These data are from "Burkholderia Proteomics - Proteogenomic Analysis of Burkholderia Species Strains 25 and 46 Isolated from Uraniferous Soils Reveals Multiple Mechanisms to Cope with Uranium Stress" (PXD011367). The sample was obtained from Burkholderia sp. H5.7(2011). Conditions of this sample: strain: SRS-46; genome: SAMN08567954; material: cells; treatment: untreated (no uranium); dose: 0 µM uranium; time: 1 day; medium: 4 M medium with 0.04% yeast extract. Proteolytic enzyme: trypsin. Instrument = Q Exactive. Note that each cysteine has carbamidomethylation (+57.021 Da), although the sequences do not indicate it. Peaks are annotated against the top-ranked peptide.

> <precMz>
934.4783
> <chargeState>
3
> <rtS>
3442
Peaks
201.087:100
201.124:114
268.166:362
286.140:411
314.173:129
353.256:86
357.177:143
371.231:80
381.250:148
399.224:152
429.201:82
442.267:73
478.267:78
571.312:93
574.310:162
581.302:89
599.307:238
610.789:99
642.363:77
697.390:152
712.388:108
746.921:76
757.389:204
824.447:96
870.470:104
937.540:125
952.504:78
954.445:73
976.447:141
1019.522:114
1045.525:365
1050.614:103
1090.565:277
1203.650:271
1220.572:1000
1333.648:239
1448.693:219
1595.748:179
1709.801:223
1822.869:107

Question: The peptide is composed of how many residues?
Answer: The peptide is 25 residues long.

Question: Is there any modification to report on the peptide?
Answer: No.

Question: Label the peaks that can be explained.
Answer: 574.310 y4; 976.447 y8; 1220.572 y10 +PF; 610.789 y10^2; 1333.648 y11 +L; 1448.693 y12 +D; 1595.748 y13 +F; 1709.801 y14 +N; 1822.869 y15 +I; 1045.525 y18^2 +PAV; 286.140 b3 +GLD; 399.224 b4 +I; 599.307 b6 +AE; 712.388 b7 +L; 371.231 a4; 571.312 a6; 201.087 internal AE; 268.166 internal PAV; 314.173 internal IAE; 381.250 internal LPAV; 429.201 internal DIAE; 642.363 internal PAVINF

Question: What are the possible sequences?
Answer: GLDIAELPAVINFDLPFSAEDYVHR (prob. 99%)

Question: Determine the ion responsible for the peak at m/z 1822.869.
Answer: Identity of m/z 1822.869: y15 - the last 15 residues (INFDLPFSAEDYVHR), charge 1+.